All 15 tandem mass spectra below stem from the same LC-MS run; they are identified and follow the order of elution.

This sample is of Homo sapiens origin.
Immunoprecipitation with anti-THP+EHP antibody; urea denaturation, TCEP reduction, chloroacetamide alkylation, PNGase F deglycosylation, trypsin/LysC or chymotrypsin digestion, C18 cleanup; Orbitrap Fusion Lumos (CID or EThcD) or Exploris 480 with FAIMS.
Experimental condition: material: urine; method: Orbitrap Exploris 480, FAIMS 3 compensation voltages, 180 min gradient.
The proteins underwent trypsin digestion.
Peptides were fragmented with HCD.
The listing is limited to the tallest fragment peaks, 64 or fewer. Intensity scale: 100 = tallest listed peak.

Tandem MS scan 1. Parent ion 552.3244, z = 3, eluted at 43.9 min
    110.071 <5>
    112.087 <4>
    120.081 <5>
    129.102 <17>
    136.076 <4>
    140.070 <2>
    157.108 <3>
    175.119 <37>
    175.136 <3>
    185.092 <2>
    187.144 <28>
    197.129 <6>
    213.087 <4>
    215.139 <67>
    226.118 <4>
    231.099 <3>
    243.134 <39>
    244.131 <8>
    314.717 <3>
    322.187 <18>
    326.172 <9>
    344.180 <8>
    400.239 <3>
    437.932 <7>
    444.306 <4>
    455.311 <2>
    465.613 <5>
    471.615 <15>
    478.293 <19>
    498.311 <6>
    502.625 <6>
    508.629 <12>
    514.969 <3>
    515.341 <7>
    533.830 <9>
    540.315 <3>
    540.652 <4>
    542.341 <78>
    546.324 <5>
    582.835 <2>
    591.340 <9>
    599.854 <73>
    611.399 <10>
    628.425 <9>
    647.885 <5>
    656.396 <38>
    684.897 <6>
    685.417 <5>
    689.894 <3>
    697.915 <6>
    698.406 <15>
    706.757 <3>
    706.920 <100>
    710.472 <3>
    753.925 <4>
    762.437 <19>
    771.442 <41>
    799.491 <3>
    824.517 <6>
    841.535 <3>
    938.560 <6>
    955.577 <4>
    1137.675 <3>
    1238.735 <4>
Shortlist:
1. LETLDKNNVLAIRR [firm, 99%]
Interpreted peaks:
175.12 y1
444.31 y3
515.34 y4
628.43 y5
314.72 y5(2+)
841.54 y7
955.58 y8
478.29 y8(2+)
542.34 y9(2+)
599.85 y10(2+)
656.40 y11(2+)
437.93 y11(3+)
706.92 y12(2+)
471.62 y12(3+)
771.44 y13(2+)
243.13 b2
344.18 b3
157.11 y1-18
498.31 y4-17
611.40 y5-17
710.47 y6-17
824.52 y7-17
938.56 y8-17
533.83 y9-17(2+)
591.34 y10-17(2+)
647.89 y11-17(2+)
697.92 y12-18(2+)
698.41 y12-17(2+)
762.44 y13-18(2+)
326.17 b3-18
215.14 a2
546.32 prec-18(3+)
213.09 internal-ET-18
231.10 internal-ET
244.13 internal-DK
112.09 imm(R-17)

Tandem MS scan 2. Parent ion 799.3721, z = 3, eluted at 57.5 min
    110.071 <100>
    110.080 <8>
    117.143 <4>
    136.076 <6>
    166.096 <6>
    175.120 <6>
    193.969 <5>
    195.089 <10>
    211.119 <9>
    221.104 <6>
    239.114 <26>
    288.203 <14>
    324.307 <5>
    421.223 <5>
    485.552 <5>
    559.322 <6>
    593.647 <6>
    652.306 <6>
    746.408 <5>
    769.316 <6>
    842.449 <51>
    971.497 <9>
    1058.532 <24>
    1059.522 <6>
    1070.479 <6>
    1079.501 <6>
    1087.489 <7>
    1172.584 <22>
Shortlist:
1. HTTVFDNTNGHNSEPWAAELR [good, 90%]
Interpreted peaks:
175.12 y1
288.20 y2
559.32 y5
842.45 y7
971.50 y8
1058.53 y9
1172.58 y10
1079.50 y19(2+)
239.11 b2
1087.49 b10
1070.48 y19-18(2+)
221.10 b2-18
421.22 b4-18
769.32 b14-17(2+)
211.12 a2
195.09 internal-GH
110.07 imm(H)

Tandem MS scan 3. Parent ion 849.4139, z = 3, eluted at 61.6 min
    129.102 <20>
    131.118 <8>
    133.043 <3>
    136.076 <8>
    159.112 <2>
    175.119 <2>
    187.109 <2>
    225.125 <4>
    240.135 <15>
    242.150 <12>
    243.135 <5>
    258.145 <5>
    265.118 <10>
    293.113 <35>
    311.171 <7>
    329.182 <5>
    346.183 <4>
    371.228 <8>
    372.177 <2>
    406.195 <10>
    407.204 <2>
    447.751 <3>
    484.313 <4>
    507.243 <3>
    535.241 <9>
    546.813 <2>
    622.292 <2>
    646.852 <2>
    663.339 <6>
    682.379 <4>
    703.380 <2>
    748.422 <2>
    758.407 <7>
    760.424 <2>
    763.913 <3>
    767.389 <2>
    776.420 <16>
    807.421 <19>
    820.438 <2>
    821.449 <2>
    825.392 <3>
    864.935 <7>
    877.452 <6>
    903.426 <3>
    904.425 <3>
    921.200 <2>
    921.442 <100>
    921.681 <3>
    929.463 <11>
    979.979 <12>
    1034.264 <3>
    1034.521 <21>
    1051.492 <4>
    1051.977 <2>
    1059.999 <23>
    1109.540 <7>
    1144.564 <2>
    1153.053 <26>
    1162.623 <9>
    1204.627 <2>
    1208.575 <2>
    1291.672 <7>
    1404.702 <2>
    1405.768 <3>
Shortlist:
1. LQSVC[Carbamidomethyl]TEDSYAAEVVGPPRPASGR [firm, 99%]
Interpreted peaks:
175.12 y1
447.75 y9(2+)
546.81 y11(2+)
646.85 y13(2+)
682.38 y14(2+)
763.91 y15(2+)
807.42 y16(2+)
864.94 y17(2+)
929.46 y18(2+)
979.98 y19(2+)
1060.00 y20(2+)
1109.54 y21(2+)
1153.05 y22(2+)
242.15 b2
329.18 b3
820.44 y8-17
877.45 y9-17
1204.63 y12-17
1051.49 y20-17(2+)
1208.58 y23-17(2+)
225.13 b2-17
311.17 b3-18
133.04 imm(C(cam))
136.08 imm(Y)

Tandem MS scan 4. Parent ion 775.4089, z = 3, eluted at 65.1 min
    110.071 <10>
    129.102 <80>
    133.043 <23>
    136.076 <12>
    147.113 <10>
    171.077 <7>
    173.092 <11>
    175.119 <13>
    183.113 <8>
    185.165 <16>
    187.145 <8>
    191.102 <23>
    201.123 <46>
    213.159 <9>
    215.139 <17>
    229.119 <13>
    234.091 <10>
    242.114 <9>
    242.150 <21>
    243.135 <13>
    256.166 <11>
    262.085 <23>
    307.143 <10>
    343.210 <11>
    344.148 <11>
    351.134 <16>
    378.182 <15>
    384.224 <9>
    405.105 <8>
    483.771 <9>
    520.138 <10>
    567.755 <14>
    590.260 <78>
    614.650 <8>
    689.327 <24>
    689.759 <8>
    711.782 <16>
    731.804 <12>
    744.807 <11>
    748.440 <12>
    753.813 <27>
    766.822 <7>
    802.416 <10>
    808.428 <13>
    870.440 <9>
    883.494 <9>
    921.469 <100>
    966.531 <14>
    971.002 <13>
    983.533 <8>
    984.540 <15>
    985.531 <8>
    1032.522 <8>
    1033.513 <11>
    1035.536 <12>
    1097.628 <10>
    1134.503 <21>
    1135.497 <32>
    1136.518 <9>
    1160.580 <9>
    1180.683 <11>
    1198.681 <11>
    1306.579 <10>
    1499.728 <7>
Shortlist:
1. AALQVPEHTAFGTRYPLEPAR [good, 90%]
Interpreted peaks:
175.12 y1
343.21 y3
808.43 y14(2+)
921.47 y16(2+)
971.00 y17(2+)
256.17 b3
384.22 b4
870.44 b16(2+)
983.53 y8-18
110.07 imm(H)
136.08 imm(Y)
Apparently also in the isolation window: DIDEC[Carbamidomethyl]DIVPDAC[Carbamidomethyl]K (2+, m/z 775.33): y1 147.11, b2 229.12, y2 307.14, b3 344.15, y3 378.18, y5 590.26, y6 689.33, y7 802.42

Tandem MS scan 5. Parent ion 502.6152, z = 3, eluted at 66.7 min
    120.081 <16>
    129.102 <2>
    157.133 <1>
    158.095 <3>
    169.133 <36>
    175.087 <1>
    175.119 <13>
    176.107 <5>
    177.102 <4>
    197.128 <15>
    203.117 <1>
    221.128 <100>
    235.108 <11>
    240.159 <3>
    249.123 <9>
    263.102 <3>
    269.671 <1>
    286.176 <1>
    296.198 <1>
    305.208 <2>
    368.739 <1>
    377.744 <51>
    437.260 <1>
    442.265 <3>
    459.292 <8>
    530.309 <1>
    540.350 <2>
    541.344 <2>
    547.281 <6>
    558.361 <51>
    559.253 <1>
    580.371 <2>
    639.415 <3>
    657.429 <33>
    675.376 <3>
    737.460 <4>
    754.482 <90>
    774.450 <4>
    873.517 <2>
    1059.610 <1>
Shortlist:
1. DFAISVVVKPSSTR [good, 90%]
Interpreted peaks:
175.12 y1
547.28 y5
675.38 y6
774.45 y7
873.52 y8
437.26 y8(2+)
1059.61 y10
530.31 y10(2+)
263.10 b2
235.11 a2
120.08 imm(F)

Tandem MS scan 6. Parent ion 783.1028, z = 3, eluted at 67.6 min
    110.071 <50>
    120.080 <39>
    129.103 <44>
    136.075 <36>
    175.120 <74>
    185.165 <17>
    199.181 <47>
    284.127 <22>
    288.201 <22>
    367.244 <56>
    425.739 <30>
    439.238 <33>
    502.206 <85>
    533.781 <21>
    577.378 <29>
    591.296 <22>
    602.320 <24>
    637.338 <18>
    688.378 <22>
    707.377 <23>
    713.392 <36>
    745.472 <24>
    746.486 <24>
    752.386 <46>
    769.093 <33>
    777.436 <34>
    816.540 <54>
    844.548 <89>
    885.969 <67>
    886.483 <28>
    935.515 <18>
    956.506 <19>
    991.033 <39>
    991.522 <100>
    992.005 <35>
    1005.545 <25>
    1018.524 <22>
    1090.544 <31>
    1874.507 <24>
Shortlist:
1. LPRPLPAVPGELTEATPNRYR [good, 90%]
Interpreted peaks:
175.12 y1
439.24 y7(2+)
752.39 y13(2+)
885.97 y16(2+)
991.03 y18(2+)
367.24 b3
577.38 b5
745.47 b7
844.55 b8
1005.55 b19(2+)
591.30 y4-17
1090.54 y9-17
602.32 y10-17(2+)
777.44 prec-17(3+)
284.13 internal-PGE
136.08 imm(Y)

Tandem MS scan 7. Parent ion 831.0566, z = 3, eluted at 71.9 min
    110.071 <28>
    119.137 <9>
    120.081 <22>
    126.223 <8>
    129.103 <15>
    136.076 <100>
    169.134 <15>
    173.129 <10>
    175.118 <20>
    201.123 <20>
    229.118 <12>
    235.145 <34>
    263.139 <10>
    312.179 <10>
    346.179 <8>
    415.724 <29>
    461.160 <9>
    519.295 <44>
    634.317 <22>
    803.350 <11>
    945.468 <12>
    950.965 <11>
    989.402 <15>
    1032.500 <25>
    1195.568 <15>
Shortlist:
1. VYTVEKADNFEYSDPVDGSISR [good, 90%]
Interpreted peaks:
175.12 y1
519.30 y5
634.32 y6
415.72 y8(2+)
945.47 y9
1032.50 y10
1195.57 y11
263.14 b2
346.18 b3-18
235.15 a2
173.13 internal-TV-28
201.12 internal-TV
229.12 internal-VE
120.08 imm(F)
136.08 imm(Y)

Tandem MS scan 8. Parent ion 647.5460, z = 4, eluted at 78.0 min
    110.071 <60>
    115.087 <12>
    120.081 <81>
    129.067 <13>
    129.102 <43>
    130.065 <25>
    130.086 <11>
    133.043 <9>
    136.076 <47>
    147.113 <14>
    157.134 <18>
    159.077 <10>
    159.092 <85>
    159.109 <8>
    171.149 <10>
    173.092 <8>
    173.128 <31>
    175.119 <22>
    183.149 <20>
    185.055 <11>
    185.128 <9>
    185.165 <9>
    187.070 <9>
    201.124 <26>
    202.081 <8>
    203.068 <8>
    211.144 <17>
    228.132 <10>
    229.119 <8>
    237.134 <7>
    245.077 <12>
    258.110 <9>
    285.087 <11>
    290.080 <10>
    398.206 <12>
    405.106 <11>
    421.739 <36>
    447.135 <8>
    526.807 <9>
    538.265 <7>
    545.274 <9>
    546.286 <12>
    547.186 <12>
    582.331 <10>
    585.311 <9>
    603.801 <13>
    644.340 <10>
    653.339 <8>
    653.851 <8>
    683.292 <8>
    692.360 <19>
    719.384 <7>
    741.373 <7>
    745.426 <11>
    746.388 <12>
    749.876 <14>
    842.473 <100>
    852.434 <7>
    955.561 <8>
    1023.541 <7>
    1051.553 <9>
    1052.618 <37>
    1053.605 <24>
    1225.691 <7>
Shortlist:
1. AADC[Carbamidomethyl]EVEQWDSDEPIPAKELER [good, 90%]
Interpreted peaks:
175.12 y1
546.29 y4
745.43 y6
842.47 y7
421.74 y7(2+)
955.56 y8
1052.62 y9
526.81 y9(2+)
692.36 y12(2+)
749.88 y13(2+)
258.11 b3
547.19 b5
582.33 y10-18(2+)
741.37 y13-17(2+)
115.09 a2
405.11 internal-DC[Carbamidomethyl]E
447.14 internal-DSDE
133.04 imm(C(cam))
159.09 imm(W)

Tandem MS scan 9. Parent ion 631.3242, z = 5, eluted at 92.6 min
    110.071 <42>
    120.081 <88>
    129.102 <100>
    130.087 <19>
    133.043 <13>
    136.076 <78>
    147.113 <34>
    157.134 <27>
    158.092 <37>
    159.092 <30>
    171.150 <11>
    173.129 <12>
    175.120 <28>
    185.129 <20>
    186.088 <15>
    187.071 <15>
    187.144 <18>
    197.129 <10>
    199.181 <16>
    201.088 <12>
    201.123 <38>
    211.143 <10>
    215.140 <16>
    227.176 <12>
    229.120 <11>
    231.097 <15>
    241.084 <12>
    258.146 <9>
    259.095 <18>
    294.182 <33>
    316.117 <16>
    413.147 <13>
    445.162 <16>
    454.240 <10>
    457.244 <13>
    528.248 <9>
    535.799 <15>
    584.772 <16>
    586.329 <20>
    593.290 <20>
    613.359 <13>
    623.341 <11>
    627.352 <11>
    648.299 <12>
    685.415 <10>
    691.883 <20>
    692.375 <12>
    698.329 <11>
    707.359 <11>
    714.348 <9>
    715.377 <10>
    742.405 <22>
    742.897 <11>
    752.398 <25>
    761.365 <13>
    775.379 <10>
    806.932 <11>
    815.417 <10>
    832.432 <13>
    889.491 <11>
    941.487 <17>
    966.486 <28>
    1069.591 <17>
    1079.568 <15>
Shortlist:
1. NAYSHKENLQLNQETEAIKEELLYFK [good, 90%]
Interpreted peaks:
147.11 y1
294.18 y2
457.24 y3
941.49 y7
1069.59 y8
627.35 y10(2+)
691.88 y11(2+)
742.41 y12(2+)
806.93 y13(2+)
186.09 b2
593.29 b10(2+)
129.10 y1-18
130.09 y1-17
584.77 b10-17(2+)
698.33 b12-17(2+)
158.09 a2
110.07 imm(H)
120.08 imm(F)
136.08 imm(Y)

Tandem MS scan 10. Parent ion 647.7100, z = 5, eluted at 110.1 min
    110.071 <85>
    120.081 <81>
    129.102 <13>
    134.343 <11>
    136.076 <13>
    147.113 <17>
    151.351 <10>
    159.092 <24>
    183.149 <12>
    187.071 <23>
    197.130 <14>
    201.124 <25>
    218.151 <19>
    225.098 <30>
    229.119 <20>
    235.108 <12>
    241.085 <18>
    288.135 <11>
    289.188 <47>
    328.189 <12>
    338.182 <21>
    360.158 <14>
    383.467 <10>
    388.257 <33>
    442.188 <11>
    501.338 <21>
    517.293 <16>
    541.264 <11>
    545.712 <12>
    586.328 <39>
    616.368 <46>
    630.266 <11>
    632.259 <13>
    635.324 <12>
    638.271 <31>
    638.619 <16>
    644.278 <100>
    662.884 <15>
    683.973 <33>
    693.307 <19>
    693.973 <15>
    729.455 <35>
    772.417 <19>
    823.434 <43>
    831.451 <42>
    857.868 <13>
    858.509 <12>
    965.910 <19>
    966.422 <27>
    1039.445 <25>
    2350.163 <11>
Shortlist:
1. HSIPVFC[Carbamidomethyl]HSSFYHDTDFLGEELDIVAAK [good, 90%]
Interpreted peaks:
147.11 y1
218.15 y2
289.19 y3
388.26 y4
501.34 y5
616.37 y6
729.46 y7
858.51 y8
225.10 b2
338.18 b3
857.87 b14(2+)
965.91 b16(2+)
644.28 b16(3+)
1039.45 b17(2+)
693.31 b17(3+)
129.10 y1-18
201.12 y2-17
187.07 internal-GE
197.13 internal-PV
229.12 internal-LD
235.11 internal-SF
328.19 internal-DIV
110.07 imm(H)
120.08 imm(F)
136.08 imm(Y)

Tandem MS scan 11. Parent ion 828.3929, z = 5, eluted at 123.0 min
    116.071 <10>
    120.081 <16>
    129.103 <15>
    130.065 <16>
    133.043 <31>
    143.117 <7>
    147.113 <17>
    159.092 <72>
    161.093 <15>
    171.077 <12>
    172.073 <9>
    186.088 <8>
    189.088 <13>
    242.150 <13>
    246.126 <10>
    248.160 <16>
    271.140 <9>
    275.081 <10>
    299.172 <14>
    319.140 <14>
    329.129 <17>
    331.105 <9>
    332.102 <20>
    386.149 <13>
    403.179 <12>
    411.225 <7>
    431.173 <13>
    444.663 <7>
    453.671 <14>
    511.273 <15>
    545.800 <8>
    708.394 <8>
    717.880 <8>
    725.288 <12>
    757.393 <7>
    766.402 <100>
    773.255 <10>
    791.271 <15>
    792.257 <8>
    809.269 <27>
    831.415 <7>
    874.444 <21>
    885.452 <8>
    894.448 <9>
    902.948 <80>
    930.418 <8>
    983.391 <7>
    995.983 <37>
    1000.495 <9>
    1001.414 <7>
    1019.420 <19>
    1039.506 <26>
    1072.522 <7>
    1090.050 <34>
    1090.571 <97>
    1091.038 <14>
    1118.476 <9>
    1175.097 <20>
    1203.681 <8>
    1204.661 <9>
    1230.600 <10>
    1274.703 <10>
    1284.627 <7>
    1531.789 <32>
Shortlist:
1. STC[Carbamidomethyl]SGDSGGPLVC[Carbamidomethyl]NGVLQGITSWGSEPC[Carbamidomethyl]ALPERPSLYTK [good, 90%]
Interpreted peaks:
147.11 y1
248.16 y2
411.23 y3
708.39 y6
1090.57 y9
545.80 y9(2+)
1203.68 y10
1274.70 y11
717.88 y12(2+)
1531.79 y13
766.40 y13(2+)
511.27 y13(3+)
874.44 y15(2+)
902.95 y16(2+)
995.98 y17(2+)
1039.51 y18(2+)
1175.10 y21(2+)
189.09 b2
809.27 b9
1019.42 b11
1118.48 b12
129.10 y1-18
116.07 y2-17(2+)
757.39 y13-18(2+)
894.45 y16-17(2+)
1230.60 y22-17(2+)
171.08 b2-18
331.11 b3-18
791.27 b9-18
1001.41 b11-18
161.09 a2
172.07 internal-NG
186.09 internal-QG
242.15 internal-LQ
271.14 internal-NGV
275.08 internal-C[Carbamidomethyl]N
299.17 internal-LQG
329.13 internal-PC[Carbamidomethyl]A
332.10 internal-C[Carbamidomethyl]NG
431.17 internal-VC[Carbamidomethyl]NG
133.04 imm(C(cam))
159.09 imm(W)

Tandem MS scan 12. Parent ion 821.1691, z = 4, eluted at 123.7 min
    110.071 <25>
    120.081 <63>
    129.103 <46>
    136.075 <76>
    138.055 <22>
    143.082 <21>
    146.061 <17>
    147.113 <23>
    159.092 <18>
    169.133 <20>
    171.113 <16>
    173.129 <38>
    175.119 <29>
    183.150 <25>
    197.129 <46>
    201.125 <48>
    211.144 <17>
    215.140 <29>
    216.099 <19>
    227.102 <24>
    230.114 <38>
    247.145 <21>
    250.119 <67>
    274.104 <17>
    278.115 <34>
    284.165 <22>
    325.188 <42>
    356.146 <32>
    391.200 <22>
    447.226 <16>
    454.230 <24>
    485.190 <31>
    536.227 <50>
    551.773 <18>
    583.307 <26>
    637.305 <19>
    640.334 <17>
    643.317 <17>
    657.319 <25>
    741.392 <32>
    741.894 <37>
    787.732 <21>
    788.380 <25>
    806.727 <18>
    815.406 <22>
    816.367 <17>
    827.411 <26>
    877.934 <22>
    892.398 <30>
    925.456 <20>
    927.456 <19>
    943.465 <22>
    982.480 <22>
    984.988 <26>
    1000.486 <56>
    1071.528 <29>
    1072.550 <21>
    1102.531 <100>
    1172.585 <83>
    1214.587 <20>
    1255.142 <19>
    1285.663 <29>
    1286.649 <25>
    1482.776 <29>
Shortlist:
1. AASILSDGDIGVDISLTGDPVITASYLESHHK [good, 90%]
Interpreted peaks:
147.11 y1
637.31 y5
1071.53 y9
1172.59 y10
1285.66 y11
741.39 y13(2+)
827.41 y15(2+)
877.93 y16(2+)
143.08 b2
230.11 b3
943.47 b10
1000.49 b11
1214.59 b13
129.10 y1-18
325.19 b4-18
640.33 b7-18
925.46 b10-18
982.48 b11-18
274.10 internal-TGD
110.07 imm(H)
136.08 imm(Y)
741.89 y13(2+) isotope

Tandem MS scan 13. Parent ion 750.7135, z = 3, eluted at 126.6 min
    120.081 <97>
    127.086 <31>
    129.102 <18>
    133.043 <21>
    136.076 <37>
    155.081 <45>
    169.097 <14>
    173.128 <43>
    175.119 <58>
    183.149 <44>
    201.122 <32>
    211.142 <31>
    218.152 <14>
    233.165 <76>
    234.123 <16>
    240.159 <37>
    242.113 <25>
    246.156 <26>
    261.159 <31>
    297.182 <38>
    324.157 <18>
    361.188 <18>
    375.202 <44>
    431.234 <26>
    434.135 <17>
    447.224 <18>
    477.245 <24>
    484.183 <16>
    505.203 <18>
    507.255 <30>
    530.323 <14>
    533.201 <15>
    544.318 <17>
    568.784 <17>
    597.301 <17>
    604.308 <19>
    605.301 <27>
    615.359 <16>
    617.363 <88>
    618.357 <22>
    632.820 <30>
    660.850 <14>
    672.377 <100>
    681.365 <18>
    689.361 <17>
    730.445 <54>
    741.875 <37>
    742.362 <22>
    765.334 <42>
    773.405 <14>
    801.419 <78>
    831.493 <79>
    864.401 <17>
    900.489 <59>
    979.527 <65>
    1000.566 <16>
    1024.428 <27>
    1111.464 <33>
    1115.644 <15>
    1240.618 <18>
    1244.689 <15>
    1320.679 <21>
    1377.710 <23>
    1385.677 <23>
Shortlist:
1. TVYTFVGPPEC[Carbamidomethyl]VVEGALNAAR [firm, 99%]
Interpreted peaks:
175.12 y1
246.16 y2
431.23 y4
544.32 y5
615.36 y6
672.38 y7
801.42 y8
900.49 y9
1385.68 y13
741.88 y14(2+)
201.12 b2
447.22 b4-18
173.13 a2
324.16 internal-PPE
484.18 internal-PPEC[Carbamidomethyl]
120.08 imm(F)
133.04 imm(C(cam))
136.08 imm(Y)

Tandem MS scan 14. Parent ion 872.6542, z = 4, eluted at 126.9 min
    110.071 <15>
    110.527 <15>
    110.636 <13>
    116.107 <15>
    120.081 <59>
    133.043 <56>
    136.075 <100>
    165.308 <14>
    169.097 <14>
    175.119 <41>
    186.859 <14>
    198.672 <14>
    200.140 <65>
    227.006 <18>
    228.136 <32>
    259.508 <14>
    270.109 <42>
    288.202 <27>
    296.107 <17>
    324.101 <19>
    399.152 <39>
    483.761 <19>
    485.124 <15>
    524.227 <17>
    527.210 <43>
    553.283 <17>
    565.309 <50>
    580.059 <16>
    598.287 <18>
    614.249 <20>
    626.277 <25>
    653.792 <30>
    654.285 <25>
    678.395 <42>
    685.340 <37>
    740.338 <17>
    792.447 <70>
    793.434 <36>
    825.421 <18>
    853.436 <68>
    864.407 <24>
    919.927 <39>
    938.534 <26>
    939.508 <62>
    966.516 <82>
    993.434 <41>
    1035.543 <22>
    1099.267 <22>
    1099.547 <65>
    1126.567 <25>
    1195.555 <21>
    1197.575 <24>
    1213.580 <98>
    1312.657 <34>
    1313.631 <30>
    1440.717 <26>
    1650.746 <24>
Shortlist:
1. NIWRDPALC[Carbamidomethyl]C[Carbamidomethyl]YLSPGDEQVNC[Carbamidomethyl]FNINYLR [firm, 99%]
Interpreted peaks:
175.12 y1
288.20 y2
565.31 y4
678.40 y5
792.45 y6
939.51 y7
1099.55 y8
1213.58 y9
1312.66 y10
1440.72 y11
919.93 y15(2+)
228.14 b2
685.34 b5
853.44 b7
966.52 b8
483.76 b8(2+)
1126.57 b9
553.28 b4-17
200.14 a2
169.10 internal-PA
270.11 internal-PGD
296.11 internal-C[Carbamidomethyl]Y-28
324.10 internal-C[Carbamidomethyl]Y
399.15 internal-PGDE
527.21 internal-PGDEQ
626.28 internal-PGDEQV
120.08 imm(F)
133.04 imm(C(cam))
136.08 imm(Y)

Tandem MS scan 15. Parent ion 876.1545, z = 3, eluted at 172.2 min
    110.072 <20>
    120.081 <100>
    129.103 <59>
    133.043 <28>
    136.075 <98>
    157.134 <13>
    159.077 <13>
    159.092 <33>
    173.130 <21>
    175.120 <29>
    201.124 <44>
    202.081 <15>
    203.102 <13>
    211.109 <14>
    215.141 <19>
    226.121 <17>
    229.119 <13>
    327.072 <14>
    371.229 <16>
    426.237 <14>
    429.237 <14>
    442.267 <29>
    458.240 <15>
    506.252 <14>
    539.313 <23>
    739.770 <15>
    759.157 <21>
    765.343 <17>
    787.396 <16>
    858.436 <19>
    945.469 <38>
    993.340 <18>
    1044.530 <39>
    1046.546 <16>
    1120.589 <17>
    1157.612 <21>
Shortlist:
1. VASALVPSQLIYNLIVSATDLGPER [good, 90%]
Interpreted peaks:
175.12 y1
458.24 y4
787.40 y7
858.44 y8
945.47 y9
1044.53 y10
1157.61 y11
442.27 b5
371.23 internal-SALV
426.24 internal-PSQL
136.08 imm(Y)